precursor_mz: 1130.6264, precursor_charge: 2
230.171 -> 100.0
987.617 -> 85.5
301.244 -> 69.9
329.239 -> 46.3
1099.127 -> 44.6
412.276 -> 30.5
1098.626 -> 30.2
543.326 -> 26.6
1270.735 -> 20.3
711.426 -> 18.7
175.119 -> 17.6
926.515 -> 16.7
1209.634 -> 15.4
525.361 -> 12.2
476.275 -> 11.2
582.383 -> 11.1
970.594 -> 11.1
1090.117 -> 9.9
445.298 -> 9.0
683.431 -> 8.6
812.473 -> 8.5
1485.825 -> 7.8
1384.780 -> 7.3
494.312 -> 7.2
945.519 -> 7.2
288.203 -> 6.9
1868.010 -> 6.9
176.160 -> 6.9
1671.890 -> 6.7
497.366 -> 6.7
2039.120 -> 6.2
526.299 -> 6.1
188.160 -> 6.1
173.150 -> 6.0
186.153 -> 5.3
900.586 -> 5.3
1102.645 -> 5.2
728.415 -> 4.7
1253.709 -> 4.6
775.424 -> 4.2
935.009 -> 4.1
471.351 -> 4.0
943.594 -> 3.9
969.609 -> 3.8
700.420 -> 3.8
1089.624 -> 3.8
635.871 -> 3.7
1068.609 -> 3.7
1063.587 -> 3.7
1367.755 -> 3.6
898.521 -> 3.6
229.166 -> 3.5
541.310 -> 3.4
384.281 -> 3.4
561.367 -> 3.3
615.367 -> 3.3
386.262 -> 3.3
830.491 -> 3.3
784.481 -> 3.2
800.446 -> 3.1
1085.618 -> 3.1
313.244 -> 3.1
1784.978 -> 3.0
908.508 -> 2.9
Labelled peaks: 175.119: y1+; 288.203: y2+; 543.326: y5+; 900.586: y6+; 987.617: y7+; 1102.645: y8+; 1270.735: y10+; 635.871: y10++; 1384.780: y11+; 1485.825: y12+; 1671.890: y14+; 1784.978: y15+; 329.239: b1+; 476.275: b2+; 775.424: b5+; 526.299: y5-NH3+; 969.609: y7-H2O+; 970.594: y7-NH3+; 1085.618: y8-NH3+; 1253.709: y10-NH3+; 1367.755: y11-NH3+; 1868.010: y16-CH4SO+; 412.276: b2-CH4SO+; 525.361: b3-CH4SO+; 582.383: b4-CH4SO+; 711.426: b5-CH4SO+; 812.473: b6-CH4SO+; 926.515: b7-CH4SO+; 1209.634: b10-CH4SO+; 301.244: a1+; 561.367: a3+; 1098.626: parent-CH4SO++; 445.298: SK(+229.16) internal; 728.415: PADSK(+229.16) internal; 230.171: tag ion; 1099.127: parent-CH4SO++ M+1
Proposed peptide: (+229.16)-VM(+15.99)LGETNPADSK(+229.16)PGTIR (near certain)
Modifications: a TMT 6/10/11-plex tag on the N-terminus, oxidation on M2 and a TMT 6/10/11-plex tag on K12
Formula: C91[13C]8H168N24[15N]2O31S
Calculated monoisotopic mass: 2259.2299 Da
Precursor error: +3.7 ppm
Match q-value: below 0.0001
Measured neutral mass: 2259.238 Da

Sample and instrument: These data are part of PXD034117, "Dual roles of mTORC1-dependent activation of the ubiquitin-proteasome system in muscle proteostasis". The biological material was derived from Mus musculus. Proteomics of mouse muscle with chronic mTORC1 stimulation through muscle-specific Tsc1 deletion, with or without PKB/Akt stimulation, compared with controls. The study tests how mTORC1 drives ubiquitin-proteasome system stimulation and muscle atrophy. The sample: material: skeletal muscle. Proteins were cut into peptides with trypsin. Acquisition instrument: Q Exactive HF.